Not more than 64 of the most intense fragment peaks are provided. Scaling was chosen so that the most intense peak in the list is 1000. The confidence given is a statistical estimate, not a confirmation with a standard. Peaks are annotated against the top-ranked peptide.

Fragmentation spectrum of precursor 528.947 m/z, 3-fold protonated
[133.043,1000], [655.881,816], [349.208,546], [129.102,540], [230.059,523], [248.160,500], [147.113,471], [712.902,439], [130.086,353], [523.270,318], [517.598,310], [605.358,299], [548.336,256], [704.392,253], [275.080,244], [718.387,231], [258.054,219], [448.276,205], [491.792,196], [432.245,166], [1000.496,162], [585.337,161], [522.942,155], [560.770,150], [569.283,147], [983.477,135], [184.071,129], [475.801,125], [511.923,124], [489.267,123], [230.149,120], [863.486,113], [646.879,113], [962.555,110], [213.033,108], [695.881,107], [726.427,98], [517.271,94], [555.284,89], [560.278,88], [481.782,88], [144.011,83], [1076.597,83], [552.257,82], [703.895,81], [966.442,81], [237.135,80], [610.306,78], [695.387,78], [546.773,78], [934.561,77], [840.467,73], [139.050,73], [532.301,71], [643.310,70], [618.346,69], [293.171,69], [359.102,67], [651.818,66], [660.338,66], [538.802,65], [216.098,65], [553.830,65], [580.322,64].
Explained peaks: y1-18 = 129.10; y1-17 = 130.09; a1 = 133.04; y1 = 147.11; int NT = 216.10; y2-18 = 230.15; int HV = 237.14; y2 = 248.16; b2-17 = 258.05; b2 = 275.08; y5^2 = 293.17; y3 = 349.21; b3-17 = 359.10; y4 = 448.28; y8^2 = 491.79; p-18^3 = 522.94; p-17^3 = 523.27; y9^2 = 548.34; b9-18^2 = 560.28; b9-17^2 = 560.77; b9^2 = 569.28; y5 = 585.34; y10^2 = 605.36; b10-17^2 = 610.31; y11-18^2 = 646.88; y11^2 = 655.88; b11-18^2 = 660.34; y6-18 = 695.39; y12-18^2 = 703.90; y12-17^2 = 704.39; y12^2 = 712.90; b8-17 = 983.48; b8 = 1000.50
Putative peptide: C(cam)NTNIRLQHVTTK
Certainty: confident
Also possible: none close
Chemical formula: C65H113N23O21S
Calculated mass: 1583.8202 Da
Intensity explained: 70%
Bond coverage: 10 of 12
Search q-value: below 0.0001
From protein: Stromal cell-derived factor 2 (LOC113492843, A0A7E5VDG0)
Position in protein: 99-111
Protein's organism: Trichoplusia ni
Measured neutral mass: 1583.819 Da
Order not fixed by the main ion series: R6-Q8

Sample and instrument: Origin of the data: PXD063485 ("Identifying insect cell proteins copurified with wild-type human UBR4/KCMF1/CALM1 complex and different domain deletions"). The sample was prepared from Trichoplusia ni. Sample conditions: strain: High Five cells; material: purified recombinant human UBR4/KCMF1/CALM1 complex with copurified insect proteins; extract: HisTrap affinity and size-exclusion purification. Digestion enzyme: trypsin. Data were collected with HCD fragmentation on Orbitrap Exploris 480.